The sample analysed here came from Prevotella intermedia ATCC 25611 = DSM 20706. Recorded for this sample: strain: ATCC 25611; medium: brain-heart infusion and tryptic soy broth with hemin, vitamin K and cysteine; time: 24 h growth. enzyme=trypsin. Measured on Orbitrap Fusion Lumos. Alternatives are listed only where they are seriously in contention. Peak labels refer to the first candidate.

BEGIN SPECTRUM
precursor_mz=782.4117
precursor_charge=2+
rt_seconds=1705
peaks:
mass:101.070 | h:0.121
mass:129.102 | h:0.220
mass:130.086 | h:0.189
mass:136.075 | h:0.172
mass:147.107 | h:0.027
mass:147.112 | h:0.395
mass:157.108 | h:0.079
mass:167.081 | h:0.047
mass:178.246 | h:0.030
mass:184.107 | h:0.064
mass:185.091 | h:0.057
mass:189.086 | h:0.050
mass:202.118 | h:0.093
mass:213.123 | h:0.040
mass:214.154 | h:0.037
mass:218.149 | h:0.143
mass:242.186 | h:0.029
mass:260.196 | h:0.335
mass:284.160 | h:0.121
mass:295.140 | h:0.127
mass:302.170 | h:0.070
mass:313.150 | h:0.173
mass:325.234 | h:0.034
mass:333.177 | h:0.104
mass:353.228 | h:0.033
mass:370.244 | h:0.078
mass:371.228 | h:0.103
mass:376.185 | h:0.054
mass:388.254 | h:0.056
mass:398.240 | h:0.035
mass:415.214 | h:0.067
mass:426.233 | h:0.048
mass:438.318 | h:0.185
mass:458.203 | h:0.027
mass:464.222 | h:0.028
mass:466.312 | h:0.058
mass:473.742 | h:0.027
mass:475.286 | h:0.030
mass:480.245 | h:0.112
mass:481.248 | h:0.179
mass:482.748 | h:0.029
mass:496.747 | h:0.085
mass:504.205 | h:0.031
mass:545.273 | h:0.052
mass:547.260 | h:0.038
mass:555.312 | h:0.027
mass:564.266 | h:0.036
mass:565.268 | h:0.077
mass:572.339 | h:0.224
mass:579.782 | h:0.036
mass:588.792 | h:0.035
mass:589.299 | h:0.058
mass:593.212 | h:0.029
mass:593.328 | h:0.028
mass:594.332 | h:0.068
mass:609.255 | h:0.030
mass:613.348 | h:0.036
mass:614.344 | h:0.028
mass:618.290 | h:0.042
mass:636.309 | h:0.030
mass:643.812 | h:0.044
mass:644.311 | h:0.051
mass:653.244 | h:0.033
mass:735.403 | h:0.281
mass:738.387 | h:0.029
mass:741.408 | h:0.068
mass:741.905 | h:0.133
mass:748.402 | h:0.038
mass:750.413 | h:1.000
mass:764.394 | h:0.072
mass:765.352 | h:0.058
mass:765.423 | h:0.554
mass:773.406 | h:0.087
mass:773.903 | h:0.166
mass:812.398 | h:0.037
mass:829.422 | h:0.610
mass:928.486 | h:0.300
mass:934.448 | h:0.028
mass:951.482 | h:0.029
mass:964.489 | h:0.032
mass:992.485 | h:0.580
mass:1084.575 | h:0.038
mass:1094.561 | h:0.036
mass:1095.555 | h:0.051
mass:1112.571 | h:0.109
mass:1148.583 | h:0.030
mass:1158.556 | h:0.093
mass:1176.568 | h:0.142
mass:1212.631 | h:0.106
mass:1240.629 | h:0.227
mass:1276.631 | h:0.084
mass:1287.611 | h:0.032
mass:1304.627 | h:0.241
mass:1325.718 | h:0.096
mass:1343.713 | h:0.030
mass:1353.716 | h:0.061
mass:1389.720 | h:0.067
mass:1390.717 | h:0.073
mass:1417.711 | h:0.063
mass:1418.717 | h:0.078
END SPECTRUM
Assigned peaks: {"y(1)": 147.112, "y(2)": 260.196, "y(3)": 388.254, "y(4)": 475.286, "y(5)": 572.339, "y(6)": 735.403, "y(8)": 951.482, "b(3)": 353.228, "b(4)": 466.312, "b(5)": 613.348, "b(7)": 829.422, "b(7)++": 415.214, "b(8)": 992.485, "b(8)++": 496.747, "b(9)++": 545.273, "b(10)": 1176.568, "b(10)++": 588.792, "b(11)": 1304.627, "b(12)": 1417.711, "y(1)-H2O": 129.102, "y(1)-NH3": 130.086, "y(2)-H2O": 242.186, "y(3)-H2O": 370.244, "y(3)-NH3": 371.228, "y(5)-NH3": 555.312, "y(8)-NH3": 934.448, "y(12)-CH4SO": 1343.713, "b(7)-CH4SO": 765.423, "b(7)-NH3": 812.398, "b(8)-CH4SO": 928.486, "b(10)-CH4SO": 1112.571, "b(10)-H2O": 1158.556, "b(10)-H2O++": 579.782, "b(11)-CH4SO": 1240.629, "b(11)-NH3": 1287.611, "b(11)-H2O++": 643.812, "b(12)-CH4SO": 1353.716, "a(3)": 325.234, "a(4)": 438.318, "a(8)": 964.489, "a(11)": 1276.631, "a(12)": 1389.720, "precursor-CH4SO++": 750.413, "precursor-H2O++": 773.406, "precursor-NH3++": 773.903, "int PS-H2O": 167.081, "int PS": 185.091, "int PSQ-H2O": 295.140, "int PSQ": 313.150, "int PSQI": 426.233, "imm. Q": 101.070, "imm. Y": 136.075, "b(11)-H2O++ isotope": 644.311, "a(12) isotope": 1390.717, "b(12) isotope": 1418.717}
Matches:
1) RPVIM[+15.9949]TDYPSQIK	secure
Precursor error: -2.4 ppm; Share of listed intensity explained: 76%